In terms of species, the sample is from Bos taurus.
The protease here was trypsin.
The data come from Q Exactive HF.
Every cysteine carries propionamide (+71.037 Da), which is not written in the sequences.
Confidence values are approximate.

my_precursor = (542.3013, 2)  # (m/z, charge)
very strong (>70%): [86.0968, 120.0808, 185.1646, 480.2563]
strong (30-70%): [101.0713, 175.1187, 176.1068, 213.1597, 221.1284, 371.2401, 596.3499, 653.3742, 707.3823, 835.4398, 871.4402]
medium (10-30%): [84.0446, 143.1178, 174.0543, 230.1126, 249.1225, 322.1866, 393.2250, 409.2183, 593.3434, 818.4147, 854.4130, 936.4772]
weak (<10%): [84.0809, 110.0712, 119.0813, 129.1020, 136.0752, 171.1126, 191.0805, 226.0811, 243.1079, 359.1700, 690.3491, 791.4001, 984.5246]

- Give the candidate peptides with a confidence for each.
  VLW(diox)GPQPVR (prob. 90%)

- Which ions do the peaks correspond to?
  84.0446: immonium Q-NH3; 86.0968: immonium L/I; 101.0713: immonium Q; 175.1187: y1; 185.1646: a2; 213.1597: b2; 371.2401: y3; 596.3499: y5; 653.3742: y6; 854.4130: y7-NH3; 871.4402: y7; 984.5246: y8

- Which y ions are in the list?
  y1, y3, y5, y6, y7 and y8.

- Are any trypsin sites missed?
  It has none.

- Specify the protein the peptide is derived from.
  Cadherin-16 (CDH16, Q5E9G7), residues 105 to 113.

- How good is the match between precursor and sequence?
  Calculation gives m/z 542.3009, hence an error of +0.7 ppm.